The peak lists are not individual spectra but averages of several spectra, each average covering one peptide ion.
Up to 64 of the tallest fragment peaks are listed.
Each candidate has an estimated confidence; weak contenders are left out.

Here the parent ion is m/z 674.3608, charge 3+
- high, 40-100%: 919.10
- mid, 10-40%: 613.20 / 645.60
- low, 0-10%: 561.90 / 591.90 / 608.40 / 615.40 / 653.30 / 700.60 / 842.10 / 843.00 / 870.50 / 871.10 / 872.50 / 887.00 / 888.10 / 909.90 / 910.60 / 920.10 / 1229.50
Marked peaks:
  872.50 y8
  1229.50 y11 +PFI
  842.10 y15++
  561.90 y15+++
  870.50 y16++ +G
  919.10 y17++ +P
  613.20 y17+++
  645.60 y18+++ +P
Candidate: SPPGPWGLPFIGHM(+15.99)LTLGK (strong)
Chemical formula: C96H145N23O23S
Matched intensity: 83%
Source protein: Cytochrome P450 1A2 (Cyp1a2, P04799)
Location: 40-58
Organism: Rattus norvegicus
Residues the ladder does not order: P5-L8, P9-I11, G12-K19

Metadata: Species: Rattus norvegicus. The method of fragmentation was CID. Fragment masses are of low resolution, good to about 0.5 m/z.